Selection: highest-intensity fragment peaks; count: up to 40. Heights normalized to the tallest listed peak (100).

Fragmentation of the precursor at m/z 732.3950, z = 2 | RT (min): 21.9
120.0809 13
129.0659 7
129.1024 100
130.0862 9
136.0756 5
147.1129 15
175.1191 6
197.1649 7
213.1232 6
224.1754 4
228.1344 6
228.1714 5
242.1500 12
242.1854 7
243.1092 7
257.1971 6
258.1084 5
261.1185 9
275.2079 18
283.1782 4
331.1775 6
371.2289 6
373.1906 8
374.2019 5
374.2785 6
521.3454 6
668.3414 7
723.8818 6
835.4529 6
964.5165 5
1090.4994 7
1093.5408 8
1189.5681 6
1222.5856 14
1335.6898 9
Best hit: KLEEEGEQFVKK (0.90)
Modifications: none
Molecular formula: C65H106N16O22
Precursor error: +5.9 ppm
Explained intensity: 76%
Bond coverage: 9 of 11
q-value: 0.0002
Organism: Mus musculus
Neutral mass: 1462.775 Da
Peak labels: F immonium (120.0809); y1-18 (129.1024); y1-17 (130.0862); y1 (147.1129); b2-18 (224.1754); int(VK) (228.1714); b2 (242.1854); y2-18 (257.1971); int(EQ) (258.1084); y2 (275.2079); b3 (371.2289); y3 (374.2785); y4 (521.3454); y11(2+) (668.3414); prec-17(2+) (723.8818); y7 (835.4529); y8 (964.5165); b9 (1090.4994); y9 (1093.5408); b10 (1189.5681); y10 (1222.5856); y11 (1335.6898)

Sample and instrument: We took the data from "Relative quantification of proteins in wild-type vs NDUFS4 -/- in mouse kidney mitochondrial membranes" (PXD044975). The analysed material came from Mus musculus. Sample conditions: material: kidney mitochondrial membranes; genotype: Ndufs4 knockout (-/-); health: Leigh syndrome model; time: age 4-5 weeks. Digest: trypsin. Run on Q Exactive HF, fragmented with HCD.